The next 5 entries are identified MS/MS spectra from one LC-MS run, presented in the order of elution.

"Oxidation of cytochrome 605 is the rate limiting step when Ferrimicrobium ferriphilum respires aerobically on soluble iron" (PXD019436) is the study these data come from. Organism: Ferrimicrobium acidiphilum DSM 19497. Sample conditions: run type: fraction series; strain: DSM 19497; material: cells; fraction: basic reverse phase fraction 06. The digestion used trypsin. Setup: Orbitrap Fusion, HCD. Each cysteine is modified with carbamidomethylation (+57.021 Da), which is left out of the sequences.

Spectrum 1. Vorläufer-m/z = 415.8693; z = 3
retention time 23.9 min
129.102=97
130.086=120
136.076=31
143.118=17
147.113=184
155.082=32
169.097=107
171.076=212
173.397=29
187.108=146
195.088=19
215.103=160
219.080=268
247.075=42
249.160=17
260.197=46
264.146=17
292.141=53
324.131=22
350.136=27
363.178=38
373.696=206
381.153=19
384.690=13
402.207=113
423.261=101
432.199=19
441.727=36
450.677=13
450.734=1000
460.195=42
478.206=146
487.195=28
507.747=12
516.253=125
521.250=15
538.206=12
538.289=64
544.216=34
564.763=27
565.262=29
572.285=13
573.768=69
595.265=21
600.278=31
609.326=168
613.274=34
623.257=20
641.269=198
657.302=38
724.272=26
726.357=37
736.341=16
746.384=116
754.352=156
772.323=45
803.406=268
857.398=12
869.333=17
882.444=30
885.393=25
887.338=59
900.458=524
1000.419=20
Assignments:
450.734,y8++
900.458,y8
803.406,y7
219.080,DM-CO internal
373.696,y6++
641.269,PGHADY internal
147.113,y1
609.326,y5
215.103,b2
478.206,PGHAD internal
187.108,a2
516.253,y9++
130.086,y1-NH3
746.384,y6
402.207,y7++
423.261,y3
129.102,y1-H2O
573.768,y10++
538.289,y4
292.141,PGH internal
260.197,y2
247.075,DM internal
363.178,PGHA internal
441.727,y8-H2O++
155.082,PG internal
136.076,Imm-Y
882.444,y8-H2O
565.262,y10-H2O++ iso1
487.195,HADY internal
564.763,y10-H2O++
350.136,ADY internal
324.131,HAD internal
381.153,GHAD internal
195.088,GH internal
Hits: {"VDMPGHADYIK": "secure, 99%"}
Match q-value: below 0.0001
Specificity: one end was not made by the enzyme

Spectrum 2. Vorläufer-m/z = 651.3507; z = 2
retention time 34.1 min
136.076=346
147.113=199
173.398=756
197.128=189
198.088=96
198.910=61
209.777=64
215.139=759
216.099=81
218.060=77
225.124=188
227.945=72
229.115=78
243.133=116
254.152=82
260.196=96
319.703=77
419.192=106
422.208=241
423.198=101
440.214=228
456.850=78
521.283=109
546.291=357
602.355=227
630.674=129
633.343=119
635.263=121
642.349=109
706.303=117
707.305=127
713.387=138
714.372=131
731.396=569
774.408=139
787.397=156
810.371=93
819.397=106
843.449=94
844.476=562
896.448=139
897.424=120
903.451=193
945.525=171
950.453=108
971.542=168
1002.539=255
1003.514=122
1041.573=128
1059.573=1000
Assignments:
1059.573,y10
215.139,a2
731.396,y6
844.476,y7
1002.539,y9
440.214,b5-H2O
602.355,y5
147.113,y1
225.124,b2-H2O
945.525,y8
713.387,y6-H2O
714.372,y6-NH3
1041.573,y10-H2O
243.133,b2
642.349,precursor-H2O++
521.283,y10-H2O++
198.088,GGT-H2O internal
260.196,y2
216.099,GGT internal
Hits: {"ELGGTLQ[Deamidated]NDILK": "probable, 90%", "ELGGTLQN[Deamidated]DILK": "outside chance, 10%"}
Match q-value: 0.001

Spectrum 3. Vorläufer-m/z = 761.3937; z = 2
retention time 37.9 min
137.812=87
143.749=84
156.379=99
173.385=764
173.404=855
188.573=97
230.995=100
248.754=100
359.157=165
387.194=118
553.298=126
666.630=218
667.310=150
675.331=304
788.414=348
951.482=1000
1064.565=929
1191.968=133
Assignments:
951.482,y7
1064.565,y8
788.414,y6
675.331,y5
359.157,b4
553.298,b6-H2O
Hits: {"AATDVLYLEELER": "probable, 90%"}
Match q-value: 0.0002
Specificity: one end was not made by the enzyme

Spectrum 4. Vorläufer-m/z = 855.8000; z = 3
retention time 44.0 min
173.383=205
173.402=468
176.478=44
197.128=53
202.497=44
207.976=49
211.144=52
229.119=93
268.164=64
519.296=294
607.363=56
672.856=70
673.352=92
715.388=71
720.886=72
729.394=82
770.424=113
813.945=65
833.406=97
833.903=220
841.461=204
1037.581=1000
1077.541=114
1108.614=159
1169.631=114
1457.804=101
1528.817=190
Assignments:
1037.581,y9
519.296,y9++
841.461,y7
1528.817,b16
1108.614,y10
1077.541,b11
770.424,y6
229.119,b2
673.352,b14++ iso1
729.394,b15++
720.886,b15-NH3++
672.856,b14++
268.164,PGL internal
607.363,y5
197.128,PV internal
211.144,LP internal
Hits: {"VETAQSGHPGLPLGLAPVAYTLFAR": "probable, 90%"}
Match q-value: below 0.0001
Specificity: one end was not made by the enzyme

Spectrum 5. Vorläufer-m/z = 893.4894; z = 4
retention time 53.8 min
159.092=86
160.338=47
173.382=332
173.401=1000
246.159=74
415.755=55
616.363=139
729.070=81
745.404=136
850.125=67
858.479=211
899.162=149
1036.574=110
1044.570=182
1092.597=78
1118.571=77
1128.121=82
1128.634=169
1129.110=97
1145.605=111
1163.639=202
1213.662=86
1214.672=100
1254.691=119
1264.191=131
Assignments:
858.479,y7
1163.639,b22++
1044.570,y8
616.363,y5
745.404,y6
1254.691,b24-H2O++
1145.605,y9
159.092,Imm-W
1128.121,b21++
1092.597,b20++
246.159,y2
Hits: {"VLSKPGDLLILDEPTNHLDLAAVTWLEAWLAR selected as M+1": "probable, 90%"}
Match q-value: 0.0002